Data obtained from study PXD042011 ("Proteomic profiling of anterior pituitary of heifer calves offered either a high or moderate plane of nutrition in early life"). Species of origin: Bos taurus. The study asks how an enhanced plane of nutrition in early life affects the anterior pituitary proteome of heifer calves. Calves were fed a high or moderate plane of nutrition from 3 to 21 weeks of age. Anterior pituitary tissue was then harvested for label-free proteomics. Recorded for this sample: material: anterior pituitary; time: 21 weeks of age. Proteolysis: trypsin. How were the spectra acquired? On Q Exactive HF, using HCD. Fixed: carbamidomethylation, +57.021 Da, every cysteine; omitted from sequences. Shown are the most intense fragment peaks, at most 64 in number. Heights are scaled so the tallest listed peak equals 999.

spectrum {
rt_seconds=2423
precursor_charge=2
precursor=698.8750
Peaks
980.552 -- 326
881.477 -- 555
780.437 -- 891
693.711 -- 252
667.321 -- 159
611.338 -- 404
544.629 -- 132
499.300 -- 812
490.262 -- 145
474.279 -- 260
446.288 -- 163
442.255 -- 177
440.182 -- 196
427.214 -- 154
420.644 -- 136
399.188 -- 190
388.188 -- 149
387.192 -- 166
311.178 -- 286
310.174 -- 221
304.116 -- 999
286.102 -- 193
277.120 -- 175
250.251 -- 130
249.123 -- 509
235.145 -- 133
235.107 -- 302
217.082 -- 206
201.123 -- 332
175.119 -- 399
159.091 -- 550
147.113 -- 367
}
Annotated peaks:
m/z 175.119: y1 +R
m/z 499.300: y4 +PQV
m/z 780.437: y7 +PSP
m/z 881.477: y8 +T
m/z 980.552: y9 +V
m/z 217.082: b2 +TD
m/z 304.116: b3 +S
m/z 286.102: b3-H2O
m/z 399.188: b4-H2O
m/z 201.123: internal SI
Shortlist:
1) TDSIVTPSPPQVR, probability 0.99
Mods: none
Formula: C60H101N17O21
Monoisotopic mass: 1395.7358 Da
Mass error: -0.2 ppm
Intensity explained: 49%
Backbone bonds with an ion: 7 of 12
Protein match: Mitochondrial fission factor (MFF, A0A3Q1MNF4)
Location: 170-182
Precursor neutral mass: 1395.735 Da
Order taken from the database: T1-D2, P7-P9, P10-V12